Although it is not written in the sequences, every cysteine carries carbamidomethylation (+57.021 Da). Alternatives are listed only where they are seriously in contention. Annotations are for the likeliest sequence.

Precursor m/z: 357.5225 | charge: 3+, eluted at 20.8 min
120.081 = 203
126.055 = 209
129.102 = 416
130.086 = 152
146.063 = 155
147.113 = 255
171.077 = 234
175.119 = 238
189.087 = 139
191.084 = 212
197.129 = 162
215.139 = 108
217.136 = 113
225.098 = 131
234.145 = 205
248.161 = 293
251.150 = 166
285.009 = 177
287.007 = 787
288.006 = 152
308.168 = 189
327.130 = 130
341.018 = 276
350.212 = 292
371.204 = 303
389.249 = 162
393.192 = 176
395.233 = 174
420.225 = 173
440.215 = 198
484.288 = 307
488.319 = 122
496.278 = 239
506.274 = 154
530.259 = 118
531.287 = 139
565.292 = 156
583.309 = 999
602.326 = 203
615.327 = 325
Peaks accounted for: 175.12 (y1), 225.10 (b4-NH3++), 393.19 (y3), 440.22 (b8-NH3++), 506.27 (y4), 565.29 (b5)
ID: RHDGVLSMR [90%]
Molecular formula: C43H75N17O13S
Mass error: +0.5 ppm
Cleavages seen: 3 of 8
Source protein: Sushi domain-containing protein (A0A8C4NNZ1)
Residues: 1107-1115
Organism: Dicentrarchus labrax
Measured neutral mass: 1069.546 Da

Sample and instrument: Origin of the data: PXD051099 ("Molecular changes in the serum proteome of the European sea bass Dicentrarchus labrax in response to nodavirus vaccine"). The sample originates from Dicentrarchus labrax. The sample: material: blood serum. Proteolytic enzyme: trypsin. Recorded on Orbitrap Exploris 480.